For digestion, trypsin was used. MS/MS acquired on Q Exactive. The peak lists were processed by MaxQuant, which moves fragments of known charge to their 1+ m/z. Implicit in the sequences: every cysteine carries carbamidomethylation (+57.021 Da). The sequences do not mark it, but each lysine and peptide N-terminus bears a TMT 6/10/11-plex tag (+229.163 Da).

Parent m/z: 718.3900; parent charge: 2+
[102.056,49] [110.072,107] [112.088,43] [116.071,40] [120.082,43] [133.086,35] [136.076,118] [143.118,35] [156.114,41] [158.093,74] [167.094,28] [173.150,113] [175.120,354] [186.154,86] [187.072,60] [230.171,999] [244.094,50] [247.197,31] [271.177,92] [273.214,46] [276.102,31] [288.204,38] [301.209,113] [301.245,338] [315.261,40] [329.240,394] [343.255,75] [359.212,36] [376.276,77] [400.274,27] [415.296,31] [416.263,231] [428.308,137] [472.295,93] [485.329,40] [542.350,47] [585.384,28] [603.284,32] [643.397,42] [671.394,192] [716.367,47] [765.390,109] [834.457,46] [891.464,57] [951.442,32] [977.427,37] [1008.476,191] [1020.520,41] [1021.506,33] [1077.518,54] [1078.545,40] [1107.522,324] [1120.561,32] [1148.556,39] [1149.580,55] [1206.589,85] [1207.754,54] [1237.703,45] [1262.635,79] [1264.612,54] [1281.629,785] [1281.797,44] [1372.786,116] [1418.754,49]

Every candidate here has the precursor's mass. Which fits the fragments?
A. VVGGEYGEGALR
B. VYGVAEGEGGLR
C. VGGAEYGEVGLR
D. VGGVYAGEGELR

(A)

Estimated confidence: confident
Fragment matches: 102.056 imm(E), 112.088 imm(R-NH3), 136.076 imm(Y), 158.093 y(1)-NH3, 175.120 y(1), 187.072 GE internal, 230.171 cleaved tag, 244.094 GGE internal, 271.177 y(2)-NH3, 288.204 y(2), 301.245 a(1), 329.240 b(1), 416.263 y(4), 428.308 b(2), 485.329 b(3), 542.350 b(4), 643.397 a(5), 671.394 b(5), 765.390 y(7), 834.457 b(6), 1008.476 y(10), 1020.520 b(8)